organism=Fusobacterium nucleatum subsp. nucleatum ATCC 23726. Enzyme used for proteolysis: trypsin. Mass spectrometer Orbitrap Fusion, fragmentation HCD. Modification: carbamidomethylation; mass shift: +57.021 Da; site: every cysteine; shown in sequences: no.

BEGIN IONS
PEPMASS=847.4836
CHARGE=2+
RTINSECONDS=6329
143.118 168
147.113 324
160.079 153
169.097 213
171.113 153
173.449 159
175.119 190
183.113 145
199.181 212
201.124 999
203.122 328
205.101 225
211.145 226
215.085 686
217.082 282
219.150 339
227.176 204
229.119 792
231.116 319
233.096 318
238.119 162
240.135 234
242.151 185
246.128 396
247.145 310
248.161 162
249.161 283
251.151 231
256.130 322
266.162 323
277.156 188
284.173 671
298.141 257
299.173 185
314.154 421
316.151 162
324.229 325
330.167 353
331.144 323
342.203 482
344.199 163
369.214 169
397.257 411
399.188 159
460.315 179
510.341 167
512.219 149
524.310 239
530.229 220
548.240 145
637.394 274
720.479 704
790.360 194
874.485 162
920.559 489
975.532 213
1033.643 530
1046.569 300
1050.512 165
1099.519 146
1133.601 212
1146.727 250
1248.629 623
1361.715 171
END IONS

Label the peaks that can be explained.
147.113 (y1+ +K), 284.173 (y2+ +H), 397.257 (y3+ +I), 510.341 (y4+ +I), 720.479 (y6+ +PL), 920.559 (y8+ +AE), 1033.643 (y9+ +I), 1146.727 (y10+ +I), 233.096 (b2+ +MT), 548.240 (b5+ +VSE), 266.162 (y2-H2O+), 215.085 (b2-H2O+), 314.154 (b3-H2O+), 530.229 (b5-H2O+), 205.101 (a2+), 298.141 (int. AEP), 316.151 (int. VSE), 324.229 (int. PLI), 330.167 (int. SEI)

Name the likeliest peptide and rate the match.
MTVSEIIAEPLIIHK - almost certain, 99%

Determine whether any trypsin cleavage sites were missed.
No site was missed.